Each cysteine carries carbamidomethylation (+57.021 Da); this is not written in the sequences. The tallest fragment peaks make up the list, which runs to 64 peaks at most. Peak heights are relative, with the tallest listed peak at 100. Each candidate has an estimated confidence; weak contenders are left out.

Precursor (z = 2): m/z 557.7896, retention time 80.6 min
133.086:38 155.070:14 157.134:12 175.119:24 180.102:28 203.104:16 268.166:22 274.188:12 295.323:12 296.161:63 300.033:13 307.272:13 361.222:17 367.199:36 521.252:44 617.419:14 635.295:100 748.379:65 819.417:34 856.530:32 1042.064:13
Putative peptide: (-17.03)-QLAALNCSVR
Estimated probability: 0.99
Modified residues: cyclisation to pyroglutamate on the N-terminus; Precursor error: +4.1 ppm; Backbone bonds with an ion: 7 of 9; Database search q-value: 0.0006; Protein match: Nuclear pore complex protein Nup50 (NUP50, Q9UKX7); Species: Homo sapiens; Precursor neutral mass: 1113.565 Da; Order not shown by the fragments: Q1-A3
Interpreted peaks:
y1	175.119
y2	274.188
y3	361.222
y4	521.252
y5	635.295
y6	748.379
y7	819.417
b3	296.161
b4	367.199
a3	268.166

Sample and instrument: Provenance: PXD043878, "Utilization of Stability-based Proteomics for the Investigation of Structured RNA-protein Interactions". The analysed material came from Homo sapiens. Conditions of this sample: strain: LNCaP; material: nuclear lysate. Cleaved with trypsin. The instrument in this experiment was Orbitrap Exploris 480; ions were fragmented by HCD.